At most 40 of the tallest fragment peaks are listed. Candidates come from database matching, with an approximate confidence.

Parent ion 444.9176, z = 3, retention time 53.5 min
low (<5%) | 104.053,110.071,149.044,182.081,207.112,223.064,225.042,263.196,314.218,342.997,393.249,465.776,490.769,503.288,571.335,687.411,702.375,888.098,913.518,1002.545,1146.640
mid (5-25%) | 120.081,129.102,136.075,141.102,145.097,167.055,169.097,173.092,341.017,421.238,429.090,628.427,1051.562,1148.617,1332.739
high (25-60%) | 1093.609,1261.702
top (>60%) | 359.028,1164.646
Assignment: APAYSRALSRQL [0.99]
Modified residues: none
Molecular formula: C58H97N19O17
Monoisotopic mass: 1331.7310 Da
Matched intensity: 51%
Bonds covered: 6 of 11
Source protein: Heat shock protein beta-1 (HSPB1, P04792)
Precursor neutral mass: 1331.731 Da
Identified fragments: 136.075 -> immonium Y, 141.102 -> a2, 169.097 -> b2, 421.238 -> y11^3, 465.776 -> y8^2, 503.288 -> y4, 687.411 -> y6, 913.518 -> y8-NH3, 1093.609 -> y9, 1146.640 -> y10-H2O, 1164.646 -> y10, 1261.702 -> y11, 1332.739 -> prec

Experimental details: Species: Homo sapiens. Sample conditions: extract: MHC class I immunoprecipitated peptides. The peptides went into the measurement without being digested by a protease. Measured on orbitrap.